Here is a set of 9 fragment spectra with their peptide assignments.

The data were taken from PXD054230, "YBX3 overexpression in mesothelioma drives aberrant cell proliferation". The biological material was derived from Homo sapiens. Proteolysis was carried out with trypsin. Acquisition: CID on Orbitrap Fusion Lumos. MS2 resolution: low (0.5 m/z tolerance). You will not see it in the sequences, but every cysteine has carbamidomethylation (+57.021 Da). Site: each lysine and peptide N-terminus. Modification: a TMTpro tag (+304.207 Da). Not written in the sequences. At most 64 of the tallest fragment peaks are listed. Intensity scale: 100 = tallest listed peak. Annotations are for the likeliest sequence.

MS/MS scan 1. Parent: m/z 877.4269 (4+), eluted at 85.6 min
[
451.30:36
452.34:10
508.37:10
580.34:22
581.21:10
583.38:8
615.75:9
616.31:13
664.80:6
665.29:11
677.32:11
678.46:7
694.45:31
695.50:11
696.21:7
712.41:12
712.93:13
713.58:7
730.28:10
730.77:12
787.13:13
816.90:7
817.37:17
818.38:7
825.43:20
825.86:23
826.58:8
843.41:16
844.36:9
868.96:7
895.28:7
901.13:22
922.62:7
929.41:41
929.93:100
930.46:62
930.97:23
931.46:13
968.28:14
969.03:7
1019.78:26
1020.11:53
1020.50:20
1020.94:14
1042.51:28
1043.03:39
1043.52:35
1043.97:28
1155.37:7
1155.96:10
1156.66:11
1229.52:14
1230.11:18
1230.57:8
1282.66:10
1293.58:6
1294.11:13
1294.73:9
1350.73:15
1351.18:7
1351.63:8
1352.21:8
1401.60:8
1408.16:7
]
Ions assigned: y1 +K (451.30), y2 +E (580.34), y3 +N (694.45), y5 +DL (922.62), y9^2 (712.41), y11^2 +PE (825.43), y13^2 +ER (968.28), y20^2 (1408.16), b9^2 (664.80), b13^2 (929.93), b15^2 +PE (1042.51), b17^2 +PE (1155.96), b18^2 +F (1229.52), b19^2 +Q (1293.58), b14-H2O^2 (969.03), y1+i (452.34), y2+i (581.21), y3+i (695.50)
Sequence: MAADDVEEYMIERPEPEFQDLNEK
Match confidence: 0.90

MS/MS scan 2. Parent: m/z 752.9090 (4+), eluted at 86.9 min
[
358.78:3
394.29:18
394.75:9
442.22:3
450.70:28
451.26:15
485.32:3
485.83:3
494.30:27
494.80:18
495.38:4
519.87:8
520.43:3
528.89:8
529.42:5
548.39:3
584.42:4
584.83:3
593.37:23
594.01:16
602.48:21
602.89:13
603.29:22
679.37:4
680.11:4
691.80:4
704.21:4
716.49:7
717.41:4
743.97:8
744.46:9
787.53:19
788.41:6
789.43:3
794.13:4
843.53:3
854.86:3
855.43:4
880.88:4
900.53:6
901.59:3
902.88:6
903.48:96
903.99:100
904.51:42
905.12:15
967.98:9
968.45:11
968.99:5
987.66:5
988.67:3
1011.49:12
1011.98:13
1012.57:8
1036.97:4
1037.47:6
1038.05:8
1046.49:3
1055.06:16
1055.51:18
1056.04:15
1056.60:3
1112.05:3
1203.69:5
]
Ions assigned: y13^2 (903.48), y14^2 +E (968.45), y15^2 +S (1011.98), y16^2 +S (1055.51), b3 +IIA (602.48), b4 +N (716.49), b5 +A (787.53), b6 +L (900.53), b7 +S (987.66), b9 +SE (1203.69), b3-H2O (584.42), b4+i (717.41), b5+i (788.41), b6+i (901.59), b7+i (988.67)
Sequence: IIANALSSEPACLAEIEEDKAR
Match confidence: 0.90

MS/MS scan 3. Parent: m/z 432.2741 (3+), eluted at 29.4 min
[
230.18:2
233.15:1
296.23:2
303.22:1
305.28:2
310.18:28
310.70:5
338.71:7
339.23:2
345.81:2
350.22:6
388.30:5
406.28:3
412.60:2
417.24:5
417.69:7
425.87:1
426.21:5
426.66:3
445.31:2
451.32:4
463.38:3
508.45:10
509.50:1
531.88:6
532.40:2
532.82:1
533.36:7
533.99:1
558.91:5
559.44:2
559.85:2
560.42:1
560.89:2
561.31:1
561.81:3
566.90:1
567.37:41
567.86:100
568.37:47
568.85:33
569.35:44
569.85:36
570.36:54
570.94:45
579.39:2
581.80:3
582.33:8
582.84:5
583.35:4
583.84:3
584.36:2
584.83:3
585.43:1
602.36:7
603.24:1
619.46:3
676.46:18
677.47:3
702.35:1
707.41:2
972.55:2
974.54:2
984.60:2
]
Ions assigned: y1 +K (451.32), y2 +G (508.45), y3 +A (579.39), y4 +P (676.46), y4^2 (338.71), b1 +T (406.28), b2 +G (463.38), b3 +R (619.46), b3^2 (310.18), b3-NH3 (602.36), y2+i (509.50), b3-NH3+i (603.24), y4+i (677.47)
Sequence: TGRPAGK
Match confidence: 0.90

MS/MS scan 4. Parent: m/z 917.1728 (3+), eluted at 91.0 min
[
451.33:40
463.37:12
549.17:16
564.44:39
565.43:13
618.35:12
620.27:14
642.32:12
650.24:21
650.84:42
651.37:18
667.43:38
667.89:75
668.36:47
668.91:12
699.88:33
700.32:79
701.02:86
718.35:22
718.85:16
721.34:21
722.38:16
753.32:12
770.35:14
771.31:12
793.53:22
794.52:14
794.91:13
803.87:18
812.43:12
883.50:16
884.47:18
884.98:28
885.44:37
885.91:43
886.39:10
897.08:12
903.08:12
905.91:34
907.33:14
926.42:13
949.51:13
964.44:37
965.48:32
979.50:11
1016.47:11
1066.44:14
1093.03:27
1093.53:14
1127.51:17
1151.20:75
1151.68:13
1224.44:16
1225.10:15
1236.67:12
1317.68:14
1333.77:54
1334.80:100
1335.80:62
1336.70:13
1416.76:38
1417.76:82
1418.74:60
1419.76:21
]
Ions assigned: y1 +K (451.33), y2 +L (564.44), y4 +TQ (793.53), y6 +GV (949.51), y9 +GTE (1236.67), y10 +P (1333.77), y10^2 (667.43), b5 (812.43), b9 (1317.68), b10 +V (1416.76), b16^2 (979.50), b18^2 +TQ (1093.53), b10-H2O^2 (699.88), y2+i (565.43), y4+i (794.52)
Sequence: ATGMFLQYTVPGTEGVTQLK
Match confidence: 0.90

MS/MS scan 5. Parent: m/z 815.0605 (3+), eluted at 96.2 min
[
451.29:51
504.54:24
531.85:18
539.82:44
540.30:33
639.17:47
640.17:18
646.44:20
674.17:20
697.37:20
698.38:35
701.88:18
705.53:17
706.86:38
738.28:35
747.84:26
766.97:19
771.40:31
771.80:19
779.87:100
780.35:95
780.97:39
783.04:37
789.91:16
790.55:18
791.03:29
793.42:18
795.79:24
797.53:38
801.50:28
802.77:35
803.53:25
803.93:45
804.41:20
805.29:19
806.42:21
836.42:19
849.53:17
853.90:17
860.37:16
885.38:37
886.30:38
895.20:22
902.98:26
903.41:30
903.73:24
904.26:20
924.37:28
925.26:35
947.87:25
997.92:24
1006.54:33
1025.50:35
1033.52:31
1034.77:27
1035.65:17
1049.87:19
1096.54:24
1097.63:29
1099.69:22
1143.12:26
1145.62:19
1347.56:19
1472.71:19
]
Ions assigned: y5 (639.17), y6 +V (738.28), y7 +F (885.38), y11 (1347.56), y11^2 (674.17), b5 (924.37), b6 +T (1025.50), b7 +A (1096.54), b11^2 (779.87), b12^2 +F (853.90), b13^2 +V (903.41), b16^2 +DDY (1099.69), b4-H2O (793.42), b10-H2O^2 (697.37), y5+i (640.17)
Sequence: DYLDLTASNNFFVDDYAR
Match confidence: 0.90

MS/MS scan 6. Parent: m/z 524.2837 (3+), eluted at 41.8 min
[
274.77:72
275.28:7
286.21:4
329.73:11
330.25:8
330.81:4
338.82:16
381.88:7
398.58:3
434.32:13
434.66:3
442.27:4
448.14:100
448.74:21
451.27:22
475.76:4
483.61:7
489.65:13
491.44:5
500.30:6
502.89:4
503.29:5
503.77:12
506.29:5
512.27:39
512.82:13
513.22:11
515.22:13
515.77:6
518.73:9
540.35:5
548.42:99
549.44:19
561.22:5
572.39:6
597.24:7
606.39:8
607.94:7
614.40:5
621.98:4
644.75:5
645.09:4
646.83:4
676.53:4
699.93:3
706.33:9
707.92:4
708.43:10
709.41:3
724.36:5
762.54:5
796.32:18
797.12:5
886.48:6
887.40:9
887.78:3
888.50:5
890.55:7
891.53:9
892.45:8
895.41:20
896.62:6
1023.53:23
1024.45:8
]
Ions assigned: y1 +K (451.27), y2 +P (548.42), y2^2 (274.77), y3 +Q (676.53), y3^2 (338.82), y5 +DV (890.55), y6^2 +S (489.65), b1 +E (434.32), b4 +CSD (796.32), b5 +V (895.41), b5^2 (448.14), b6 +Q (1023.53), b6^2 (512.27), y2+i (549.44), b4+i (797.12), b6+i (1024.45)
Sequence: ECSDVQPK
Match confidence: 0.99

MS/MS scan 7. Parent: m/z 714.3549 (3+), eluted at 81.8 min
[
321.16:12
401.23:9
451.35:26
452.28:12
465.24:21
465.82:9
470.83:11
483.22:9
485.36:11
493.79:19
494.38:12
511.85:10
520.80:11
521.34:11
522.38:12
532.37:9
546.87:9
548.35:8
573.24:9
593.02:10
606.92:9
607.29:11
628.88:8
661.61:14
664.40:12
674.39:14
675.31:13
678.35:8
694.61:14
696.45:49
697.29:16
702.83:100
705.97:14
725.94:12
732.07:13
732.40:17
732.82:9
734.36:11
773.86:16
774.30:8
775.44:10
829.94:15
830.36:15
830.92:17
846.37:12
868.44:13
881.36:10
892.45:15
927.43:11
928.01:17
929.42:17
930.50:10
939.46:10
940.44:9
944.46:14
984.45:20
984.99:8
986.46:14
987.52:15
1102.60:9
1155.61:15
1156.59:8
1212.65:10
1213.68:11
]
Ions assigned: y6 (674.39), y7 +T (775.44), y9 +PG (929.42), y9^2 (465.24), y10 +G (986.46), y10^2 (493.79), b5 (868.44), b6 +A (939.46), b8 +TD (1155.61), b9 +G (1212.65), b9^2 (606.92), b12^2 +PGT (734.36), b16^2 (927.43), y9+i (930.50), b8+i (1156.59)
Sequence: FGMLDATDGPGTEDAALR
Match confidence: 0.90

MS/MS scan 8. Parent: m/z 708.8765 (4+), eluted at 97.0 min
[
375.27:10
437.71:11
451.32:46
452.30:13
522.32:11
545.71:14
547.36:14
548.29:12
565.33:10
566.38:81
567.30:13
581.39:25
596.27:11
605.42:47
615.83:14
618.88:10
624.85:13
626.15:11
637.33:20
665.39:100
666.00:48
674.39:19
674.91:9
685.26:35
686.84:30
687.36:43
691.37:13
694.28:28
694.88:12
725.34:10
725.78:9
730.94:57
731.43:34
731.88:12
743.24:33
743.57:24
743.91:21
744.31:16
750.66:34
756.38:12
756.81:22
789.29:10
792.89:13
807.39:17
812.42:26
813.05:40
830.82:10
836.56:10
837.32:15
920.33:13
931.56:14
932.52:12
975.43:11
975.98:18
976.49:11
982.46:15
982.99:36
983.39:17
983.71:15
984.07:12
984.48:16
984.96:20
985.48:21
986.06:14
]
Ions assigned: y1 +K (451.32), y2 +D (566.38), y10^2 (743.24), y11^2 +V (792.89), y12^2 +S (836.56), b3 +SVN (605.42), b10^2 (624.85), b12^2 +VL (730.94), b13^2 +Y (812.42), b11-H2O^2 (665.39), b11^2 or b4-H2O (674.39), y1+i (452.30), y2+i (567.30)
Sequence: SVNSLDGLASVLYPGCDTLDK
Match confidence: 0.90

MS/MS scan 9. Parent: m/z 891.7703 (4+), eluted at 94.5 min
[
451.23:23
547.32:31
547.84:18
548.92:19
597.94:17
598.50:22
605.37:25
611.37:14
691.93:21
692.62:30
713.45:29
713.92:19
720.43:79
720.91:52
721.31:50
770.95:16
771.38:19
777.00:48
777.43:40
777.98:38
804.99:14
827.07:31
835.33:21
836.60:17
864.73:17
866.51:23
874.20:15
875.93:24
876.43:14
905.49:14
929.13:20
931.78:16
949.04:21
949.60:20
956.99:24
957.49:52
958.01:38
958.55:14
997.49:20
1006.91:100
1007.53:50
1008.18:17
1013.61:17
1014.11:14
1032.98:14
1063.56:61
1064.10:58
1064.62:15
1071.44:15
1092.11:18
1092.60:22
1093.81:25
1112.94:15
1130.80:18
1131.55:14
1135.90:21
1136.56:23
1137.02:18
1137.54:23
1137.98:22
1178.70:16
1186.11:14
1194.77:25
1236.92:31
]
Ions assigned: y1 +K (451.23), y4 +PLK (1093.81), y4^2 (547.32), y5 +T (1194.77), y5^2 (597.94), y7^2 +GM (691.93), y8^2 +G (720.43), y9^2 +L (777.00), b4 (771.38), b7^2 +VLL (548.92), b8^2 +L (605.37), b10^2 +TD (713.45), b11^2 +D (770.95), b12^2 +Q (835.33), b14^2 +DE (957.49), b15^2 +V (1006.91), b16^2 +L (1063.56)
Sequence: RPNVVLLLTDDQDEVLGGMTPLKK
Match confidence: 0.99